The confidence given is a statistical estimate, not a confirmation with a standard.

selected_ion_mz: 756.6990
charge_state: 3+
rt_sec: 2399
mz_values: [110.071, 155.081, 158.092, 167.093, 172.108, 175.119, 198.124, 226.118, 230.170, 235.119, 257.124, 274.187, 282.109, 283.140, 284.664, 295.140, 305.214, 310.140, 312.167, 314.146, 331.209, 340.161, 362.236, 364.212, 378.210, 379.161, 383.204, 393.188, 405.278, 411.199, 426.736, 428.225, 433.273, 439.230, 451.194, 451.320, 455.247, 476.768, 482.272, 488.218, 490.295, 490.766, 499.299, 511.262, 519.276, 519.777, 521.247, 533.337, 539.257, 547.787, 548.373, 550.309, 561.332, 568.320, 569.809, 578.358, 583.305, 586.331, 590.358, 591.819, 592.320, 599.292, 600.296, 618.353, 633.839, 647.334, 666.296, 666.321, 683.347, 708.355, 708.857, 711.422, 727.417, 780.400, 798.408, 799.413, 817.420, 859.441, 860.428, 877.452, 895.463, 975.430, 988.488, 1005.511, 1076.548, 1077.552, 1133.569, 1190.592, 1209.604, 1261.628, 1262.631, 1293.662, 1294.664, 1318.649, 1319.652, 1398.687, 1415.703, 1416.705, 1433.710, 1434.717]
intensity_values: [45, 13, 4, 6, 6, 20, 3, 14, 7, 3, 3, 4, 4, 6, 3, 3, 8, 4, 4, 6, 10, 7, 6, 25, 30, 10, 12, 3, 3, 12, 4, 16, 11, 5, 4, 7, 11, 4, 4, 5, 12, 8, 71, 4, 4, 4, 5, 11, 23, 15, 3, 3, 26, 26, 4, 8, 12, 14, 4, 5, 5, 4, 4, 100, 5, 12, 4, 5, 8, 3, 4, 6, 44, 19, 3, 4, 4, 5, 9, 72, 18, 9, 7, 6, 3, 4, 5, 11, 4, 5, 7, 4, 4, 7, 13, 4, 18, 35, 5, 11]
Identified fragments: 110.071 -> imm(H), 155.081 -> int PG, 158.092 -> y1-NH3, 175.119 -> y1, 198.124 -> int QP-CO, 226.118 -> int QP, 235.119 -> int HP, 257.124 -> int GAQ, 274.187 -> y2, 283.140 -> int PGAG, 284.664 -> y6-H3PO4++, 305.214 -> tag ion, 310.140 -> int PPD, 314.146 -> int GGAQ, 331.209 -> y3, 340.161 -> int PGAGG, 362.236 -> b1, 378.210 -> b6++, 405.278 -> a2, 411.199 -> int PGAGGA, 426.736 -> b7++, 433.273 -> b2, 439.230 -> y9-H3PO4++, 455.247 -> b8++, 482.272 -> y5-NH3, 488.218 -> y9++, 490.295 -> b3, 490.766 -> b9++, 499.299 -> y5, 519.276 -> b10++, 519.777 -> b10++ isotope, 533.337 -> a4, 547.787 -> b11++, 561.332 -> b4, 568.320 -> y6-H3PO4, 583.305 -> b12++, 590.358 -> a5, 618.353 -> b5, 647.334 -> b13++, 666.296 -> y6, 683.347 -> y7-H3PO4, 708.355 -> y16-H3PO4++, 708.857 -> y16-H3PO4++ isotope, 780.400 -> y8-H3PO4, 877.452 -> y9-H3PO4, 975.430 -> y9, 1005.511 -> y10-H3PO4, 1076.548 -> b11-H2O, 1077.552 -> b11-H2O isotope, 1133.569 -> y12-H3PO4, 1190.592 -> y13-H3PO4, 1261.628 -> y14-H3PO4, 1262.631 -> y14-H3PO4 isotope, 1293.662 -> b13, 1294.664 -> b13 isotope, 1318.649 -> y15-H3PO4, 1415.703 -> y16-H3PO4
Proposed sequence: (tmtpro)-GAGAGHPGAGGAQPPDS(ph)PAGVR, probability 0.99
Modifications: a TMTpro tag on the N-terminus and phosphorylation on S17
Molecular formula: C86[13C]7H148N29[15N]2O33P
Precursor error: -0.8 ppm
Explained intensity: 67%
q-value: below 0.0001
From protein: Beta-1-syntrophin (SNTB1, Q13884)
Protein positions: 71-92
Precursor neutral mass: 2267.075 Da

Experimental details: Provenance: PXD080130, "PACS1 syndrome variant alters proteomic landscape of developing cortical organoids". Species sampled: Homo sapiens. Experimental condition: material: cortical organoids. The digest was prepared with trypsin. Fragmentation by HCD; spectra measured on Orbitrap Fusion Lumos.